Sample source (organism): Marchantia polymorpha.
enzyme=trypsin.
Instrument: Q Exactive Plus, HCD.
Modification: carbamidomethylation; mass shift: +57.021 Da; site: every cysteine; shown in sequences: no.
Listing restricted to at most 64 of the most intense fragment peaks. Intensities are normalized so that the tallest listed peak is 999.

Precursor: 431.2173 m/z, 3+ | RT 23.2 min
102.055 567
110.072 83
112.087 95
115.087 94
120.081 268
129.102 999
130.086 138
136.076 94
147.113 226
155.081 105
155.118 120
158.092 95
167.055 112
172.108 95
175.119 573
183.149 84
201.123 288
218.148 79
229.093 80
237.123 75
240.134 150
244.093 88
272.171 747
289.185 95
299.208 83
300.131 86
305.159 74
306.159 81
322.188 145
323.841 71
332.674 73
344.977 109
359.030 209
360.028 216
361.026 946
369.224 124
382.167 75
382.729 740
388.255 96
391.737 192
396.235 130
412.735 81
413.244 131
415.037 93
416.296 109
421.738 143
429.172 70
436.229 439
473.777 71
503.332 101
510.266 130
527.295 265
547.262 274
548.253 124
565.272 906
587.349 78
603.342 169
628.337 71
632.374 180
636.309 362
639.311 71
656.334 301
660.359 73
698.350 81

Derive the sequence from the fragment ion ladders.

Charge 3+ and m/z 431.2173 put the neutral mass of the precursor at 1290.630 Da.

y series read C-terminus first; origin at water plus a proton (19.018):
y1 175.119: +156.101 = R
y2 322.188: +147.069 = F
y3 436.229: +114.041 = N
y4 565.272: +129.043 = E
y5 636.309: +71.037 = A
Gap from the last y ion to MH+: 655.33 = residues left unassigned

From the N-terminus, the b series, with one proton (1.007) as its origin:
b 299.208: +298.201 = residues left unassigned
b 413.244: +114.036 = a mass that would fit N, or G + G
b 527.295: +114.051 = N
b 656.334: +129.039 = E

The steps fix [298.201][114.036]NEAENFR, where a mass stands for residues that they leave open.

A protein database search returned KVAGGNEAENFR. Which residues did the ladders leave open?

The gap of 298.201 is KVA, calculated 298.200.
The gap of 114.036 is GG, calculated 114.043.
Its calculated mass is 1290.632 Da, and the precursor gives 1290.630.

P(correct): 0.99
Matched peaks: {"Imm-E": 102.06, "Imm-R-NH3": 112.09, "Imm-F": 120.08, "y(1)-NH3": 158.09, "y(1)": 175.12, "internal GGN": 229.09, "b(3)": 299.21, "internal AGGN": 300.13, "y(2)-NH3": 305.16, "y(2)": 322.19, "b(5)": 413.24, "y(3)": 436.23, "b(6)-NH3": 510.27, "b(6)": 527.30, "y(4)-H2O": 547.26, "y(4)-NH3": 548.25, "y(4)": 565.27, "a(7)": 628.34, "y(5)": 636.31, "b(7)-NH3": 639.31, "b(7)": 656.33}